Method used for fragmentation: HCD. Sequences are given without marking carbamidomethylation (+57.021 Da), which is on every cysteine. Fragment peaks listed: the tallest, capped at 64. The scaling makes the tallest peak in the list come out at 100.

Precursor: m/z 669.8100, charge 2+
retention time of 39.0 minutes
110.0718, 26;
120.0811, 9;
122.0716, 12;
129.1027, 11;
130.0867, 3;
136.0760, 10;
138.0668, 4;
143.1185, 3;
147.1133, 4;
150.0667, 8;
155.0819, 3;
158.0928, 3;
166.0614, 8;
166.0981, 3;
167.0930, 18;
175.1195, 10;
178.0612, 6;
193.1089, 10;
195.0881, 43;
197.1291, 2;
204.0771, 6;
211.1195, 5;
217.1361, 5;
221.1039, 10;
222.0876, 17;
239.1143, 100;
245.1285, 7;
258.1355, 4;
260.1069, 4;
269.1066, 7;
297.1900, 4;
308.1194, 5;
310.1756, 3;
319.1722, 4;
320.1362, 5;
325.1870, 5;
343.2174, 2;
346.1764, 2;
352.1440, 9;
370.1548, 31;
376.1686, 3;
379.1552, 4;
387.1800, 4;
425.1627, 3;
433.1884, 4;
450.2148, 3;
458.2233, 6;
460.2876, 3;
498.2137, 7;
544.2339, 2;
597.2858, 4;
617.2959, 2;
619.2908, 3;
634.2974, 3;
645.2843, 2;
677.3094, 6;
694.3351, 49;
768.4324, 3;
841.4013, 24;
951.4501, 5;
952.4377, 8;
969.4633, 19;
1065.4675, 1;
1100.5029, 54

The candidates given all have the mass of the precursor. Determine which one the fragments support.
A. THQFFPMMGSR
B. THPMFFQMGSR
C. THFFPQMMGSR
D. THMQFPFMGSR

Choose D, THMQFPFMGSR. Count the b and y ions that match: 6 for A, 6 for B, 6 for C and 13 for D.

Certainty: confident, 99%
Identified fragments:
110.0718 Imm-H
120.0811 Imm-F
158.0928 y1-NH3
175.1195 y1
211.1195 a2
217.1361 internal FP-CO
221.1039 b2-H2O
239.1143 b2
245.1285 internal FP
260.1069 internal MQ
269.1066 internal HM
319.1722 y3
352.1440 b3-H2O
370.1548 b3
376.1686 internal PFM
433.1884 y4-NH3
450.2148 y4
498.2137 b4
544.2339 internal HMQF
597.2858 y5
619.2908 y10 2+
645.2843 b5
677.3094 y6-NH3
694.3351 y6
841.4013 y7
951.4501 y8-H2O
952.4377 y8-NH3
969.4633 y8
1100.5029 y9